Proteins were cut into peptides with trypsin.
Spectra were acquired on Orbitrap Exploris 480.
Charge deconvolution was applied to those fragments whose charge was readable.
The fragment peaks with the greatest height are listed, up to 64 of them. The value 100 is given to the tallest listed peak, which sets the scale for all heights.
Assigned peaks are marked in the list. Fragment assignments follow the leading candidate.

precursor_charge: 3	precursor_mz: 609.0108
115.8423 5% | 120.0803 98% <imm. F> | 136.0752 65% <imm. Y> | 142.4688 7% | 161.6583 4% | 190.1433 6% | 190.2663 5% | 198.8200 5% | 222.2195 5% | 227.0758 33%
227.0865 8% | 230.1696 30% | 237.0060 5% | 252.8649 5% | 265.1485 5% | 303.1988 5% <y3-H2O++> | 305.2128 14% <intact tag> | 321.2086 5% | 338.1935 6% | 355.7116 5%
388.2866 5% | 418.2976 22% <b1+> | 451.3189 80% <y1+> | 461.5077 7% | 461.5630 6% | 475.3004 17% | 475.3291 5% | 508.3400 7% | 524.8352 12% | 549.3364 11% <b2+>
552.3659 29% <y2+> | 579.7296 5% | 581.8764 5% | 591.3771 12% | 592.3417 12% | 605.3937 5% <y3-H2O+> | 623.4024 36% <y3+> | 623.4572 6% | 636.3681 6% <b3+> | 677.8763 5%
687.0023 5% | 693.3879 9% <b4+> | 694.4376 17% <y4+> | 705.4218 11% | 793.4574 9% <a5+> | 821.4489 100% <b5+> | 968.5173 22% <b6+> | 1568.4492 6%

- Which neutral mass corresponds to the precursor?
  (m/z − 1.00728) × 3 = 1824.011 Da.

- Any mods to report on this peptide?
  Yes - a TMTpro tag on the N-terminus and a TMTpro tag on K11.

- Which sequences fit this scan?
  (tmtpro)-LMSGQFYAATK(tmtpro) (near certain, 99%)

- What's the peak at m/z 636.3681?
  Identity of m/z 636.3681: b3+ - the first 3 residues (LMS), charge 1+.

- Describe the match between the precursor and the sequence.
  The calculated value is m/z 609.0106, and the resulting error is +0.3 ppm.